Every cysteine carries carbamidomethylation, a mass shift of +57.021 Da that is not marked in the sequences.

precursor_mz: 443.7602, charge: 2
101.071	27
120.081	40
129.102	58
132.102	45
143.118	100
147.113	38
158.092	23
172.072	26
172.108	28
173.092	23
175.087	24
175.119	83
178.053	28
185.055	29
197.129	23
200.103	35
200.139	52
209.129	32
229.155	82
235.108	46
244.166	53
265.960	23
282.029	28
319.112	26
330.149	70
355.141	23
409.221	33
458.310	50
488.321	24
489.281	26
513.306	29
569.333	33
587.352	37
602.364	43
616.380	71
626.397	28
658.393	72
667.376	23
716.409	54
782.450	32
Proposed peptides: {"NGVQLLSR": 0.90}
Elemental formula: C37H67N13O12
Theoretical neutral mass: 885.5032 Da
Mass error: +3.0 ppm
Explained intensity: 16%
Protein match: RNA polymerase-associated protein CTR9 homolog (Ctr9, Q62018)
Protein positions: 253-260
Stretches of unproven order: N1-G2, L5-S7
Annotated peaks:
101.071,Imm-Q
158.092,y1-17
172.072,b2
175.119,y1
488.321,y4
616.380,y5

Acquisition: Sample: Mus musculus. Digestion enzyme: trypsin. These spectra were measured on Orbitrap Fusion Lumos. Note that fragments of known charge are reported as if singly charged.